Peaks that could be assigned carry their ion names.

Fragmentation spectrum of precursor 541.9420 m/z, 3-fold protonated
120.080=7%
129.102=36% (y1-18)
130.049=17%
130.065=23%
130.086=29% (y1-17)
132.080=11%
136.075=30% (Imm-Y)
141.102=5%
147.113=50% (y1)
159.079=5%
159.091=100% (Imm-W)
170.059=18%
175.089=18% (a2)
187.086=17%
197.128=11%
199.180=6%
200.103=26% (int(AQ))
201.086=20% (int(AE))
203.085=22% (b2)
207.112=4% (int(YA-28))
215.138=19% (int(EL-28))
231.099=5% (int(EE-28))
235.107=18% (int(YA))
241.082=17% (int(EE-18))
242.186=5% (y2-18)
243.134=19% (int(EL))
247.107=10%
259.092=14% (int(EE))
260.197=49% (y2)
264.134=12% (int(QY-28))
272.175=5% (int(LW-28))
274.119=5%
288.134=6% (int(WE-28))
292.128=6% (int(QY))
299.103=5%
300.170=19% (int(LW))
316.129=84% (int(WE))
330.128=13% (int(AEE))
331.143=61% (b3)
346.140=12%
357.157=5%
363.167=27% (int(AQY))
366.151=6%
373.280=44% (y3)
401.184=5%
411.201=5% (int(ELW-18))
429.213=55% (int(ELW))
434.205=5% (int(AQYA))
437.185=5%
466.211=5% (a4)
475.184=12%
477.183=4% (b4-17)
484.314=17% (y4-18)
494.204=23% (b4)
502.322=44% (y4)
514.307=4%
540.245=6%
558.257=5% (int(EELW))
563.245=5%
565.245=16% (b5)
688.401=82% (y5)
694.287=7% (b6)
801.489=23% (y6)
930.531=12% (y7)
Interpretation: MAQYAEELWELLK
Confidence: 99%
Alternative assignments: -
Modifications: none | Matched intensity: 84% | Backbone bonds with an ion: 11 of 12 | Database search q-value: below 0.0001 | Neutral mass: 1622.804 Da | Residues whose order the peaks leave open: M1-A2

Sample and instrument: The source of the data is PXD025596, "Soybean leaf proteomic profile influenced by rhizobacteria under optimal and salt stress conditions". The sample was taken from Glycine max. Leaf protein extracted with a plant total protein kit after methanol/acetone washes, tryptic digestion, shotgun LC-MS/MS on Orbitrap, Mascot search against soybean RefSeq. The sample: material: leaf; setting: growth chamber, vermiculite; time: 28 days after planting. Peptides were generated by digestion with trypsin. Mass spectrometer used: Q Exactive HF.